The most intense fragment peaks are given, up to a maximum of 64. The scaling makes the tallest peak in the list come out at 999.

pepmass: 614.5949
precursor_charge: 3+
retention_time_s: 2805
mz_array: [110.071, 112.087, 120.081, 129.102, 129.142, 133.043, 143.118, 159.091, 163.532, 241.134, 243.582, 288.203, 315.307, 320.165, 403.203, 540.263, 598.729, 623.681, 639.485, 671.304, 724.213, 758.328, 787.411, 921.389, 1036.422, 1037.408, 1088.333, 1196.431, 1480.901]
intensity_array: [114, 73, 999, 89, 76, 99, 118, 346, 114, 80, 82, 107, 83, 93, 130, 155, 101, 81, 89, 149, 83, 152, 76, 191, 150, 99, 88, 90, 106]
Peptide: GLFAAGEC(+57.02)DYSMHGGNR - 0.90
Modified residues: carbamidomethylation on C8
Elemental formula: C76H112N24O26S2
Error: +0.4 ppm
Intensity explained: 58%
Backbone bonds with an ion: 7 of 16
Residues whose order the peaks leave open: G1-E7, G14-R17
Peak labels: 403.203 (y4), 540.263 (y5), 671.304 (y6), 758.328 (y7), 1036.422 (y9), 598.729 (y10++), 921.389 (b9), 143.118 (a2), 110.071 (imm. H), 112.087 (imm. R-NH3), 120.081 (imm. F), 133.043 (imm. C(cam))

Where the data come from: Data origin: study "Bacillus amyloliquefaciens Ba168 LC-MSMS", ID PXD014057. The sample is from Bacillus amyloliquefaciens. Digestion: trypsin. For these measurements the instrument was Q Exactive.